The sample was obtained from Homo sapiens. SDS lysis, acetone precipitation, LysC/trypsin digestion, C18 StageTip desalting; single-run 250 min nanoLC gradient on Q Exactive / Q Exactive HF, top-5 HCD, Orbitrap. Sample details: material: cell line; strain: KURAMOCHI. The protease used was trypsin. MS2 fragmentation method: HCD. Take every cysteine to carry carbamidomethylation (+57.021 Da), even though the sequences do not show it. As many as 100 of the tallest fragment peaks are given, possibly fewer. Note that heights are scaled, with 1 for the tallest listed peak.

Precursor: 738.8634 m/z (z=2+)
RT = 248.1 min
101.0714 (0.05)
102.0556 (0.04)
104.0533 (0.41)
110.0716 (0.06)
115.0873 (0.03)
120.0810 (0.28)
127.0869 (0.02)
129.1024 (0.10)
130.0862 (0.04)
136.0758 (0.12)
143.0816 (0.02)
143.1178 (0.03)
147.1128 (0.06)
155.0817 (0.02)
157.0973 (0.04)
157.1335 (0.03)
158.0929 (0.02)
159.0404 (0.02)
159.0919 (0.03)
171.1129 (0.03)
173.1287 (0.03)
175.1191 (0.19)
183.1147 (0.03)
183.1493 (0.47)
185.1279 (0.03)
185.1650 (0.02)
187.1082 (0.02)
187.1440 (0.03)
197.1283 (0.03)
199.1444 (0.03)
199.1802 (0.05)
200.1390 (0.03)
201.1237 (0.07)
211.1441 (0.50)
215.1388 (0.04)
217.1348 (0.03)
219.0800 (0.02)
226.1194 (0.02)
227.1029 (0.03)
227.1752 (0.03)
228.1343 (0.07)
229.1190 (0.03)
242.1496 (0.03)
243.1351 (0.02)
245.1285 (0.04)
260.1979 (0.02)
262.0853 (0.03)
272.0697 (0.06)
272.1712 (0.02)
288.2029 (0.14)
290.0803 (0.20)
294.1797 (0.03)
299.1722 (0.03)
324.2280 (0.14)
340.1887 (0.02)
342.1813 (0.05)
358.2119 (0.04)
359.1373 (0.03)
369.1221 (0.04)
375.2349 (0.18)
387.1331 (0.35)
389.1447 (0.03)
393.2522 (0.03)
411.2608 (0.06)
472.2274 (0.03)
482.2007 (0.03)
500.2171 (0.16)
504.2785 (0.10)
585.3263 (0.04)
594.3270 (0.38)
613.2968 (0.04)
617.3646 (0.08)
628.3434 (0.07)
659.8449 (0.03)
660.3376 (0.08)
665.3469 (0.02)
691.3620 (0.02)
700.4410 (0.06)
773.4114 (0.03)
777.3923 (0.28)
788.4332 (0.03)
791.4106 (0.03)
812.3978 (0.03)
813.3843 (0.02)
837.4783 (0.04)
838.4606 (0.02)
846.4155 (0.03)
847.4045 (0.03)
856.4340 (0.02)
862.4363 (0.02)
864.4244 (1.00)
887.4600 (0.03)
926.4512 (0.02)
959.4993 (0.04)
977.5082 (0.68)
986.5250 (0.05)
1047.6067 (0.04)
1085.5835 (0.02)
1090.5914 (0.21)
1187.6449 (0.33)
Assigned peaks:
- 102.0556: Imm-E
- 104.0533: Imm-M
- 158.0929: y1-NH3
- 159.0404: b1
- 173.1287: int(LS-CO)
- 175.1191: y1
- 183.1147: int(LS-H2O)
- 183.1493: int(PL-CO)
- 199.1802: int(LL-CO)
- 201.1237: int(LS)
- 211.1441: int(PL)
- 215.1388: int(LE-CO)
- 227.1752: int(LL)
- 243.1351: int(LE)
- 262.0853: a2
- 272.0697: b2-H2O
- 288.2029: y2
- 290.0803: b2
- 324.2280: int(PLL)
- 358.2119: y3-NH3
- 359.1373: a3
- 369.1221: b3-H2O
- 375.2349: y3
- 387.1331: b3
- 411.2608: int(PLLS)
- 500.2171: b4
- 504.2785: y4
- 585.3263: y10-H2O^2
- 594.3270: y10^2
- 613.2968: b5
- 617.3646: y5
- 659.8449: y11^2
- 777.3923: y6
- 846.4155: y7-H2O
- 847.4045: y7-NH3
- 864.4244: y7
- 959.4993: y8-H2O
- 977.5082: y8
- 1090.5914: y9
- 1187.6449: y10
Putative peptide: (carb)-DMPLLSCLESLR, probability 99%
PTMs: carbamylation on the N-terminus
Formula: C61H105N17O21S2
Mass error: +0.7 ppm
Explained intensity: 74%
Source protein: Protein diaphanous homolog 1 (DIAPH1, O60610)
Organism: Homo sapiens
Observed mass: 1475.712 Da
Residues whose order the peaks leave open: none